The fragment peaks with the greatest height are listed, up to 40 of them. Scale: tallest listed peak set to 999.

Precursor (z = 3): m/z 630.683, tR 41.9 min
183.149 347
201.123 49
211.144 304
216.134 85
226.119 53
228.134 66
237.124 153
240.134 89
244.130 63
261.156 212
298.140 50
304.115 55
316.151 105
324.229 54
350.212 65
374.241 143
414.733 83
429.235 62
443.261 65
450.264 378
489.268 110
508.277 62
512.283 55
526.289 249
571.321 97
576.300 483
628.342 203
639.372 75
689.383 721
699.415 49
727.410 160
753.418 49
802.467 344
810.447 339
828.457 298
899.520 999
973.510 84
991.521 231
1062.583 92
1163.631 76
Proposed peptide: SKGGIQGVTYPLISDINK
Confidence: high
Calculated monoisotopic mass: 1889.0258 Da
Explained intensity: 92%
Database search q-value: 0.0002
Organism: Chlorobaculum tepidum
Precursor neutral mass: 1889.027 Da
Peak assignments:
183.149 347 internal PL-CO
201.123 49 internal VT
211.144 304 internal PL
216.134 85 b2
226.119 53 ?
228.134 66 internal IN
237.124 153 ?
240.134 89 ?
244.130 63 y2-NH3
261.156 212 y2
298.140 50 internal ISD-H2O
304.115 55 ?
316.151 105 internal ISD
324.229 54 internal PLI
350.212 65 ?
374.241 143 y3
414.733 83 b9++
429.235 62 internal LISD
443.261 65 b5
450.264 378 y8++
489.268 110 y4
508.277 62 ?
512.283 55 ?
526.289 249 internal PLISD
571.321 97 b6
576.300 483 y5
628.342 203 b7
639.372 75 internal PLISDI
689.383 721 y6
699.415 49 a8
727.410 160 b8
753.418 49 ?
802.467 344 y7
810.447 339 b9-H2O
828.457 298 b9
899.520 999 y8
973.510 84 b10-H2O
991.521 231 b10
1062.583 92 y9
1163.631 76 y10

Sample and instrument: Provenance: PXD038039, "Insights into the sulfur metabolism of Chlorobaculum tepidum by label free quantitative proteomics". Sample species: Chlorobaculum tepidum TLS. Conditions of this sample: material: extracellular sulfur globules; time: 20 hours post incubation. Digested with trypsin. Fragmentation = HCD.